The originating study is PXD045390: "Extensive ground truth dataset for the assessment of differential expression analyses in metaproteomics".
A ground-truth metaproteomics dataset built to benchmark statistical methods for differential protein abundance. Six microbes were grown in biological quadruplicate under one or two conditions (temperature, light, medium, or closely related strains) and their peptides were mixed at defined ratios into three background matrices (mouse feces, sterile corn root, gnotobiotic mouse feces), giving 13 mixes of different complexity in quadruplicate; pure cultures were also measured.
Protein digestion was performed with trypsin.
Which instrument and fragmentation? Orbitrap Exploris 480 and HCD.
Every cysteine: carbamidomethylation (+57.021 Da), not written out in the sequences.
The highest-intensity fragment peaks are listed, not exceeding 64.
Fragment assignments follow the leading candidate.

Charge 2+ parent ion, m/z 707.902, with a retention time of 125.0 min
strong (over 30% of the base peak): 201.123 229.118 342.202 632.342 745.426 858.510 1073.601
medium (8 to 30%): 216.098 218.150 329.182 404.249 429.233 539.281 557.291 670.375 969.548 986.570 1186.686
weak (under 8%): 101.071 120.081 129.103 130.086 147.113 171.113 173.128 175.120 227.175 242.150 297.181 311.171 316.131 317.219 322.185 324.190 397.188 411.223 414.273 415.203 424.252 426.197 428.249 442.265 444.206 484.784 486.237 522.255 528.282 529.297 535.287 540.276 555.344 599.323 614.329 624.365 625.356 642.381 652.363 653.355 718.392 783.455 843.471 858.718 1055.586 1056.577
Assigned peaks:
101.07	Q immonium
129.10	y1-H2O
130.09	y1-NH3
147.11	y1
171.11	int VA
201.12	a2
216.10	int SQ
218.15	y2
227.18	int LL
229.12	b2
242.15	int QI
311.17	int LSQ-H2O
316.13	int PMS
317.22	y3
324.19	b3-H2O
329.18	int LSQ
342.20	b3
404.25	y4
411.22	b4-H2O
415.20	int PMSV
429.23	b4
442.27	int LLSQ
484.78	y9-H2O 2+
486.24	int PMSVA
529.30	a5
535.29	y5
539.28	b5-H2O
557.29	b5
614.33	y6-H2O
632.34	y6
642.38	a6
652.36	b6-H2O
653.36	b6-NH3
670.38	b6
745.43	y7
783.46	b7
858.51	y8
969.55	y9-NH3
986.57	y9
1055.59	y10-H2O
1056.58	y10-NH3
1073.60	y10
1186.69	y11
Proposed peptide: DLLSQILPMSVAK, secure
Modified residues: none
Molecular formula: C63H111N15O19S
Cleavages seen: 11 of 12
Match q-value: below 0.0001
Precursor neutral mass: 1413.789 Da